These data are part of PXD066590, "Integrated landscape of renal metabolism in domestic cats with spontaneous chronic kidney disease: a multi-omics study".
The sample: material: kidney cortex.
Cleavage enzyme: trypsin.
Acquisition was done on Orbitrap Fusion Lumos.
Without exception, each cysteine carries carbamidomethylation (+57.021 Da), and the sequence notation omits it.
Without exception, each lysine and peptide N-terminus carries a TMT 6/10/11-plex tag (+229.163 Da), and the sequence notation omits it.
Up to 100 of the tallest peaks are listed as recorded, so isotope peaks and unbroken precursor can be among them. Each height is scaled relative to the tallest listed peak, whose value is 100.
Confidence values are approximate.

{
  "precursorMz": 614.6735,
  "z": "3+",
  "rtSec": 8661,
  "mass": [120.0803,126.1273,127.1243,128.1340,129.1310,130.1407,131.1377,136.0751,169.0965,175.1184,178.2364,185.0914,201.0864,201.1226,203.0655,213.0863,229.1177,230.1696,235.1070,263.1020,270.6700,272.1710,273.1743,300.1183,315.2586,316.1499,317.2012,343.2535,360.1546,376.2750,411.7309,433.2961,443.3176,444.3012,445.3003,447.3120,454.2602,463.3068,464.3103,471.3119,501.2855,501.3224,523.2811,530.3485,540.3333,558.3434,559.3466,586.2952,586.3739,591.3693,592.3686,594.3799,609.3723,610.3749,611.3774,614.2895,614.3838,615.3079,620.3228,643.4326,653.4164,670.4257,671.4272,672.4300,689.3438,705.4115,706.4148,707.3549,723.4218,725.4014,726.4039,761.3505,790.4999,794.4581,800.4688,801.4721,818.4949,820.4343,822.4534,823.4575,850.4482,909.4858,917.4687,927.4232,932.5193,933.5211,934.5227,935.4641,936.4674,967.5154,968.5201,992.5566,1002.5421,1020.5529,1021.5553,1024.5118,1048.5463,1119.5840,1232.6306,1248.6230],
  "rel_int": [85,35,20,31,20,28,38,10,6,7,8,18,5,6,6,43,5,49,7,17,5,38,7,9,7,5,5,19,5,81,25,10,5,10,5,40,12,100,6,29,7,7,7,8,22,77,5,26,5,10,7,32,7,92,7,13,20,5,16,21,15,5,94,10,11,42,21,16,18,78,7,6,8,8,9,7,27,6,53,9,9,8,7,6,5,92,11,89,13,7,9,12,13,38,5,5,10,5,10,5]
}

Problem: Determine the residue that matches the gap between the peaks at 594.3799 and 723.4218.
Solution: The step is 129.0419; glutamate (E) has residue mass 129.0426 and matches it.

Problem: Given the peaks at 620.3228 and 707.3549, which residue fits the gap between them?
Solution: The two peaks differ by 87.0321; this matches serine (S), residue mass 87.0320.

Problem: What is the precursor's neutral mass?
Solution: The calculation (m/z − 1.00728) × 3 returns 1840.999 Da.

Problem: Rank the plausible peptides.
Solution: NFESLDLAEFAK [confident, 99%]

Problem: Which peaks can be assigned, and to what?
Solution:
b6	935.46
immonium F	120.08
y1	376.28
whole tag	230.17
y4-H2O	705.41
y2	447.31
a7	1020.55
reporter ion	131.14
reporter ion	126.13
y3	594.38
reporter ion	128.13
reporter ion	130.14
y4-H2O iso1	706.41
reporter ion	127.12
reporter ion	129.13
y4	723.42
b4	707.35
b3	620.32
b6 iso1	936.47
b4-H2O	689.34
b7	1048.55
y5	794.46
b5	820.43
b8	1119.58
int(SLD)	316.15
a7 iso1	1021.56
b9	1248.62

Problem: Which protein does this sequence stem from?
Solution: FUN14 domain-containing protein 2 (FUNDC2, A0ABI7VTB5), residues 56 to 67.

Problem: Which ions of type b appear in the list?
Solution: b3, b4, b5, b6, b7, b8 and b9.